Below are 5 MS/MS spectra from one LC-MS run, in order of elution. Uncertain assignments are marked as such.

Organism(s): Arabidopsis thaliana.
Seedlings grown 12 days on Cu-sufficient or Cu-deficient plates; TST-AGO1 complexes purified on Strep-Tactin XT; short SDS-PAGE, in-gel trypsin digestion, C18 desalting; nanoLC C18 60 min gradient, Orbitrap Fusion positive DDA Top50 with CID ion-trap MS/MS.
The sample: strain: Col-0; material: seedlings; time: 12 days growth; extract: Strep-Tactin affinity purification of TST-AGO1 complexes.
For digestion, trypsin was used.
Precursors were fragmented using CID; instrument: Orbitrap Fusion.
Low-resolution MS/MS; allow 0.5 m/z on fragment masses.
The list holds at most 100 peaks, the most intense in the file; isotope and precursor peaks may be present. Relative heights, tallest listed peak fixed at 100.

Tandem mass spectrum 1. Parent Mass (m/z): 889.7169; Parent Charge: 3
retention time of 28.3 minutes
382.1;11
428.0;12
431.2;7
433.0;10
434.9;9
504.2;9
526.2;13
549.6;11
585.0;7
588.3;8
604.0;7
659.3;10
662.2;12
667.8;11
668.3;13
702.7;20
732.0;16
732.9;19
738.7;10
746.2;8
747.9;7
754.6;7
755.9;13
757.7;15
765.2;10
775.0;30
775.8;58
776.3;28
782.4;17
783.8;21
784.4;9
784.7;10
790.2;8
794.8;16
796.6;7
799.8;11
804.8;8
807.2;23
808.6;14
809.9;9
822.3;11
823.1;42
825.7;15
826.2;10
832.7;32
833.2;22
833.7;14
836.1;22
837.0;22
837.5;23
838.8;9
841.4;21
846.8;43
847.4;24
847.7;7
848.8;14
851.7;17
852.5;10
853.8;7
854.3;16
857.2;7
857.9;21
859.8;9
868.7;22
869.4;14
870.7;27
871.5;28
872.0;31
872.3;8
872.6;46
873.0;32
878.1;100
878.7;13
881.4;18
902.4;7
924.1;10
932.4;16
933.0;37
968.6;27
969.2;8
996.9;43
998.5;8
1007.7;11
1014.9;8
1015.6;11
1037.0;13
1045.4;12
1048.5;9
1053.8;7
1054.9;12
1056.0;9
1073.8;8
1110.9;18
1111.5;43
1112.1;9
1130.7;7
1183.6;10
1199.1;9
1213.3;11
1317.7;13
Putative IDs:
  GADDSNDGATAQNNEAENKEMSVNGK isolated at M+1	more likely than not, 65%
  something unlisted	less likely, 35%
Neutral mass: 2666.129 Da (M+1 peak)
Ion assignments:
504.2  y5+
588.3  y16+++
604.0  y11++
782.4  y14++
846.8  y15++ or y24+++
873.0  y16-H2O++
932.4  y17++
996.9  y19++
1053.8  y20++
1110.9  y21++
1317.7  y12-H2O+

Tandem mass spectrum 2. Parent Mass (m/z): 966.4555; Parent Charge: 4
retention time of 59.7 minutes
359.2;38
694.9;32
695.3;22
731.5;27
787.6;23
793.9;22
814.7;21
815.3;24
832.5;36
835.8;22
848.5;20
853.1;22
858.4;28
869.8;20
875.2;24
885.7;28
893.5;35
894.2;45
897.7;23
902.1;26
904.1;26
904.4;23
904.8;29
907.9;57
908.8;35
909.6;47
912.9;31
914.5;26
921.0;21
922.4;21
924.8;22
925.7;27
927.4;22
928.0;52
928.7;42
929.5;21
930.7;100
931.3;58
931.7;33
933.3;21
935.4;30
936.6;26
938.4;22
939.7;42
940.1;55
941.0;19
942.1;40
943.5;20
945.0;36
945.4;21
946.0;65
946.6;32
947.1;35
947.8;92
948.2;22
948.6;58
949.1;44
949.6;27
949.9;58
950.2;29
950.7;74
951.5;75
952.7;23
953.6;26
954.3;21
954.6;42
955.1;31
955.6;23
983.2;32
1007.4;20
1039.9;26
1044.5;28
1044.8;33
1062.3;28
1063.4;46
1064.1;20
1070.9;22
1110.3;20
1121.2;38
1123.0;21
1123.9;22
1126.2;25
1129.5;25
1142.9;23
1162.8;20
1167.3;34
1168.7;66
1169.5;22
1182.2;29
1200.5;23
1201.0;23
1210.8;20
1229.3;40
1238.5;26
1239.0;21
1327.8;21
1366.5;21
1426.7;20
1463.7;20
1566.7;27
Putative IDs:
  TLMMSLQDDDQNAGTTQIIAKPTPNDDDTPFQPSR isolated at M+1	more likely than not, 80%
  something unlisted	less likely, 20%
Neutral mass: 3861.793 Da (M+1 peak)
Ion assignments:
359.2  y3+
694.9  y12++
731.5  y6+
793.9  y14++
832.5  y7+
893.5  y16++
949.9  y17++
1044.5  y9-H2O+
1070.9  y19++
1121.2  y20++
1129.5  y31+++ or b21-H2O++
1200.5  y22++
1463.7  b13+

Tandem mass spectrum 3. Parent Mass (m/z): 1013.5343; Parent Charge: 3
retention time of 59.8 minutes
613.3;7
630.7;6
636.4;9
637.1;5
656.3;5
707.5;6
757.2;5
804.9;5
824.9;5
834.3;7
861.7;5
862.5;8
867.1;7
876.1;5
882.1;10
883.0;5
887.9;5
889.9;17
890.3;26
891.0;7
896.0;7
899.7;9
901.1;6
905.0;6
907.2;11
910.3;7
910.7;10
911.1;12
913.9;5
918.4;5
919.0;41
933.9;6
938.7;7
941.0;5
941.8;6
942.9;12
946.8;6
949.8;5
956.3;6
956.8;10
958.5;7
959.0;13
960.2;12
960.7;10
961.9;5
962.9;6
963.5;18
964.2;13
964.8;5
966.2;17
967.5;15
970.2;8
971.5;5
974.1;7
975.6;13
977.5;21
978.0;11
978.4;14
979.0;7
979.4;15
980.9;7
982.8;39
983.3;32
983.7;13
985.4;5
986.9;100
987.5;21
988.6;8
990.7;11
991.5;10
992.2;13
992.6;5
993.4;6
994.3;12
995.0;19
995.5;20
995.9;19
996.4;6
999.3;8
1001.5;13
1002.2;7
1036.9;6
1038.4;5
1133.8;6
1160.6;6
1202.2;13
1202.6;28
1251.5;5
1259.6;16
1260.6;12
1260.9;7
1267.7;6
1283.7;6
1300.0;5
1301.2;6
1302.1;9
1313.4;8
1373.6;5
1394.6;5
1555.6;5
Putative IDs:
  VANKYIYDKDIAISAIGPIQDLPDYNK isolated at M+1	less likely, 20%
  VAN[Deamidated]KYIYDKDIAISAIGPIQDLPDYNK	less likely, 5%
  something unlisted	more likely than not, 75%
Neutral mass: 3037.581 Da (M+1 peak)
Ion assignments, assuming the first:
636.4  y5+
890.3  b16++
956.8  y25+++
967.5  b8+
992.2  y8+
1202.6  y10+
1259.6  y11+
1260.6  y11+ isotope
1313.4  y23++
1394.6  b12+

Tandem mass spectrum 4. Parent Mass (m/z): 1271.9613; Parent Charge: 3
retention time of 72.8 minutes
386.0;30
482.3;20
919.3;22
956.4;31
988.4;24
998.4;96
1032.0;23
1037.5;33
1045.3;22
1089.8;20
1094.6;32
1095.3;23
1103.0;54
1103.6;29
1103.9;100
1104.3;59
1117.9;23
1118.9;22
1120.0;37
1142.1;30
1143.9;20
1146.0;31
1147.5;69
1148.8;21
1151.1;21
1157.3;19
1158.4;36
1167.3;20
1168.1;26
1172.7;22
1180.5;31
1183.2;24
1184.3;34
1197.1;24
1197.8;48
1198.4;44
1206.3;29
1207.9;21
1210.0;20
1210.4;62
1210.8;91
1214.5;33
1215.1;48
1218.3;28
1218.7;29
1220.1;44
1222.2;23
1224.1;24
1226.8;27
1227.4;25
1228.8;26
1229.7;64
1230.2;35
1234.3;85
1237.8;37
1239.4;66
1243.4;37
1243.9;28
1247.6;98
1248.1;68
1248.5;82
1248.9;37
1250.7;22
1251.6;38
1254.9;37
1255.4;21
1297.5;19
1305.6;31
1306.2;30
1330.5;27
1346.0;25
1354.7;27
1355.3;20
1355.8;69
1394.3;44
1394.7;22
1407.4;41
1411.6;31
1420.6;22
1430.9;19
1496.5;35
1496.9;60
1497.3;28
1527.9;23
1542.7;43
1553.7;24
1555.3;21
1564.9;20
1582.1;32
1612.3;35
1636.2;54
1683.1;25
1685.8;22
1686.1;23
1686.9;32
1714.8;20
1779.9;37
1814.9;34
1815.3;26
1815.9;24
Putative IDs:
  NAAEGTYDAVIVDSSDPIGPAKELFEKPFFESVN[Deamidated]R	about even, 40%
  NAAEGTYDAVIVDSSDPIGPAKELFEKPFFESVNR isolated at M+1	less likely, 25%
  something unlisted	less likely, 35%
Neutral mass: 3812.862 Da
Ion assignments, assuming the first:
386.0  b4+
998.4  y17++ or y27+++
1103.9  y19++
1143.9  y31+++
1151.1  b23++
1207.9  b24++
1210.4  y33+++
1234.3  y34+++
1248.1  y22++
1305.6  y23++
1355.3  y24++
1411.6  y25++
1496.9  y27++
1636.2  y29++
1714.8  y31++
1814.9  y33++

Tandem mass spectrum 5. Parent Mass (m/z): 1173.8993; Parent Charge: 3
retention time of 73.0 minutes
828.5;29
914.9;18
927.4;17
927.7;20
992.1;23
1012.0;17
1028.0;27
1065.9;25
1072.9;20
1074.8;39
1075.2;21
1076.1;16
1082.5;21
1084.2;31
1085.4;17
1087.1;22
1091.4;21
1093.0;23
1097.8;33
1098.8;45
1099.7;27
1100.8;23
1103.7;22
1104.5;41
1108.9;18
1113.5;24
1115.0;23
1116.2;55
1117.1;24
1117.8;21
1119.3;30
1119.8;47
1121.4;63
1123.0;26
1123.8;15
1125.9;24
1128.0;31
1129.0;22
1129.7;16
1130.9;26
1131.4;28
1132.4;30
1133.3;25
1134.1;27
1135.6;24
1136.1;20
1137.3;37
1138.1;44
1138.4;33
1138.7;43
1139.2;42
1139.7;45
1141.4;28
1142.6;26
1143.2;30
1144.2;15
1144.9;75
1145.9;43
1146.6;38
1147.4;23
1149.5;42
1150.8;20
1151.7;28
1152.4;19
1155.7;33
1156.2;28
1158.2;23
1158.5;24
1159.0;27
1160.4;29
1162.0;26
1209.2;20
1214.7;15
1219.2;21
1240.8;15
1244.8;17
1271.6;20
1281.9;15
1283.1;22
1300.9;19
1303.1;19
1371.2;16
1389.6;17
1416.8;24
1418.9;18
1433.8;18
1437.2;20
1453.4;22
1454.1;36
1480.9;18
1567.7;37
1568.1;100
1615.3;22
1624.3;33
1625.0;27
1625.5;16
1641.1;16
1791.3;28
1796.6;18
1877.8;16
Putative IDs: no peptide assigned
Neutral mass: 3518.676 Da